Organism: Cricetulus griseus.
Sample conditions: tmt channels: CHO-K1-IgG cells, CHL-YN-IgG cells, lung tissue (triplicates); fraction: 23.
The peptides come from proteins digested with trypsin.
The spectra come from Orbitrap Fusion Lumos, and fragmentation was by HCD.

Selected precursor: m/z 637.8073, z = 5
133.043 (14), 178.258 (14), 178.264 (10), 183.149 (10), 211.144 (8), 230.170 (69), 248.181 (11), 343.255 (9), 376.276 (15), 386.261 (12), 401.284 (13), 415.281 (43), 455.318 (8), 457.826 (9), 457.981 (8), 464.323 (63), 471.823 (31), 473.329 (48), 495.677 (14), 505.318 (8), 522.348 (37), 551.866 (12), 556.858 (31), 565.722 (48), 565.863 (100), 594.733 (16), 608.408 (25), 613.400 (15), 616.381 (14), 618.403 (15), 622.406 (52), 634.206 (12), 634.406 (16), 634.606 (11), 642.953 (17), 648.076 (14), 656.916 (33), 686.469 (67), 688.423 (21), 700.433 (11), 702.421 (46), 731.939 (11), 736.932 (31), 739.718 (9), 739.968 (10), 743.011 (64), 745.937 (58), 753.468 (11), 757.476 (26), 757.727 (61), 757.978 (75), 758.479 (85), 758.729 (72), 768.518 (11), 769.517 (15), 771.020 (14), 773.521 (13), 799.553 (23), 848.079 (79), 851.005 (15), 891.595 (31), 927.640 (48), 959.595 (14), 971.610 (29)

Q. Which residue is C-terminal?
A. K, lysine.

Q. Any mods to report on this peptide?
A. The answer is yes: a TMT 6/10/11-plex tag on the N-terminus, a TMT 6/10/11-plex tag on K2, carbamidomethylation on C8, a TMT 6/10/11-plex tag on K14, a TMT 6/10/11-plex tag on K16 and a TMT 6/10/11-plex tag on K18.

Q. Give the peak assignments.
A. y1 = 376.276, y2 = 473.329, y4 = 927.640, y4²⁺ = 464.323, y5²⁺ = 642.953, y6²⁺ = 686.469, y6³⁺ = 457.981, y7²⁺ = 743.011, y7³⁺ = 495.677, y8²⁺ = 799.553, y9²⁺ = 848.079, y9³⁺ = 565.722, y10²⁺ = 891.595, y10³⁺ = 594.733, y11²⁺ = 971.610, y11³⁺ = 648.076, b1 = 343.255, b3²⁺ = 415.281, b4²⁺ = 471.823, b5²⁺ = 522.348, b6²⁺ = 565.863, b7²⁺ = 622.406, b8²⁺ = 702.421, b9²⁺ = 745.937, b11²⁺ = 851.005, b14³⁺ = 753.468, y2-H2O = 455.318, b6-H2O²⁺ = 556.858, b7-H2O²⁺ = 613.400, b9-H2O²⁺ = 736.932, parent-H2O⁵⁺ = 634.206, parent-NH3⁵⁺ = 634.406, internal PI-CO = 183.149, internal PI = 211.144, internal PIISK[+229.1629] = 768.518, immonium C(cam) = 133.043, whole tag = 230.170, parent-NH3⁵⁺ iso1 = 634.606

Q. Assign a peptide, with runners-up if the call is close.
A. [+229.1629]-IK[+229.1629]ELTSIC[+57.0215]SPIISK[+229.1629]PK[+229.1629]PK[+229.1629], firm

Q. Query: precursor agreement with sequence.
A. Error -0.2 ppm vs. calculated m/z 637.8074.

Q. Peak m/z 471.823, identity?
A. The ion b4²⁺ gives the peak at m/z 471.823; it corresponds to the first 4 residues (IKEL), charge 2+.

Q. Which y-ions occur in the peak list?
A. y1, y2, y4, y5, y6, y7, y8, y9, y10 and y11.

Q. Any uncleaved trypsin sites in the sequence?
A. The number of missed sites is 1: after K2.